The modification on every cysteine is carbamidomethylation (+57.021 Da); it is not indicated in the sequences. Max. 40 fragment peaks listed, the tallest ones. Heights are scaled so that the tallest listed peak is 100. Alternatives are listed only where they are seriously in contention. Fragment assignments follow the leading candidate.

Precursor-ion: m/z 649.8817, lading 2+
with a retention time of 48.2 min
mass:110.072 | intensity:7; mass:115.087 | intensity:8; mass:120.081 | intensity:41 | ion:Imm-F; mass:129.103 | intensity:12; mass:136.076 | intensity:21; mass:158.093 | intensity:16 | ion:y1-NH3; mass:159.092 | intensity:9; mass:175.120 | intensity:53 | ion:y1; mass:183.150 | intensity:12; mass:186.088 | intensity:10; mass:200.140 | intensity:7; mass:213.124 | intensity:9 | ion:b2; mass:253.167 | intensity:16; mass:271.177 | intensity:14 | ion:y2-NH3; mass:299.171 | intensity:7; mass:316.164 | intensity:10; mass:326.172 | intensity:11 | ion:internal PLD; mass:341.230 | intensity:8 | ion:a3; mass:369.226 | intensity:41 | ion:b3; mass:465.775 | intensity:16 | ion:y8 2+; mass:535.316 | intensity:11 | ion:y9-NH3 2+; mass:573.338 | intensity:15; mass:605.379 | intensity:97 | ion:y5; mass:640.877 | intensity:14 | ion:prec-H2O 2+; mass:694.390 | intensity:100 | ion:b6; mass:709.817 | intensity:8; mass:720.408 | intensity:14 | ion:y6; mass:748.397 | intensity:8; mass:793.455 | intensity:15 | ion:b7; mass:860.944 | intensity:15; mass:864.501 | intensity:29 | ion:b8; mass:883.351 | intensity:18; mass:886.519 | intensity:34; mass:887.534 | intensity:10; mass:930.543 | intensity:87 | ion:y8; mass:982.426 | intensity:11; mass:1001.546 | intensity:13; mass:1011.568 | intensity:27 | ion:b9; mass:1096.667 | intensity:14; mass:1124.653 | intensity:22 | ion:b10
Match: [Acetyl]-GLRPLDVAFLR (prob. 0.99)
Mods: acetylation on the N-terminus; Elemental formula: C60H99N17O15; Calculated mass: 1297.7507 Da; Precursor error: -1.4 ppm; Matched intensity: 70%; Cleavages seen: 8 of 10; From protein: Septin-1 (SEPTIN1, Q8WYJ6); Location: 152-162; Organism: Homo sapiens; Order not fixed by the main ion series: G1-L2, P4-L5

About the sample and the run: Source organism: Homo sapiens. Peptides were produced with trypsin as the protease. Fragmented using HCD.